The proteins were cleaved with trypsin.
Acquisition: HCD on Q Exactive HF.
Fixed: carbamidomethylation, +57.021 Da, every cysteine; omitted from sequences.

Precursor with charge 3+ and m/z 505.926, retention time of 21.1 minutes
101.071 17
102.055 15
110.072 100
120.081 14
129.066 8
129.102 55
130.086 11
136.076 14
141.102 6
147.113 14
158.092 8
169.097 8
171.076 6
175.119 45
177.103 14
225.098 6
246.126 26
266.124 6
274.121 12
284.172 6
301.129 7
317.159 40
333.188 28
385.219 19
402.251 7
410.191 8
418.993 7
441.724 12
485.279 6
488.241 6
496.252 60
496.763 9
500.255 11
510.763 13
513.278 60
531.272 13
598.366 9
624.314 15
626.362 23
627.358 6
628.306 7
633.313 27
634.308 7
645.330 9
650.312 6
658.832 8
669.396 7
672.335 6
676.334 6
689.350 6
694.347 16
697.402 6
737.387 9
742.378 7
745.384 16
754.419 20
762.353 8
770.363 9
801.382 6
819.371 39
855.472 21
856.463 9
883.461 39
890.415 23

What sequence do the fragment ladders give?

Precursor at m/z 505.926 and 3+, hence neutral mass 1514.756 Da.

y series, read from the C-terminus, starting from water plus a proton (19.018):
y1 175.119: +156.101 = R
y3 333.188: +158.069 = a gap that fits A + S, or G + T (order open)
y4 496.252: +163.064 = Y
y5 633.313: +137.061 = H
y6 762.353: +129.040 = E
y7 819.371: +57.018 = G
y8 890.415: +71.044 = A
Remainder from the last y ion to MH+: 625.35 = residues not identified by this step

b-ion ladder, read starting at the N-terminus, from a single proton (1.007):
b? 385.219: +384.212 = residues not identified by this step
b? 513.278: +128.059 = Q
b? 626.362: +113.084 = L/I
b? 697.402: +71.040 = A
b? 754.419: +57.017 = G
b? 883.461: +129.042 = E

The steps fix [gap 384.212]QLAGEHY[gap 158.069]R, where a mass stands for residues that they leave open. L stands for leucine or isoleucine, which have the same mass.

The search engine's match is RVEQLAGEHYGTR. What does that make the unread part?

384.212: RVE, 384.212 by calculation
158.069: GT, 158.069 by calculation
Peptide mass: 1514.759 Da (calculated).

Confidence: high, 99%
Peaks accounted for: y(1) (175.119), y(3) (333.188), y(4) (496.252), y(5) (633.313), y(5)^2+ (317.159), y(6) (762.353), y(7) (819.371), y(7)^2+ (410.191), y(8) (890.415), b(3) (385.219), b(4) (513.278), b(5) (626.362), b(6) (697.402), b(7) (754.419), b(8) (883.461), b(9)^2+ (510.763), y(1)-17 (158.092), b(2)-17^2+ (120.081), b(7)-17 (737.387), a(5) (598.366), a(8) (855.472), precursor-17^3+ (500.255), int(AG) (129.066), int(HY) (301.129), imm Q (101.071), imm E (102.055), imm H (110.072), imm Y (136.076)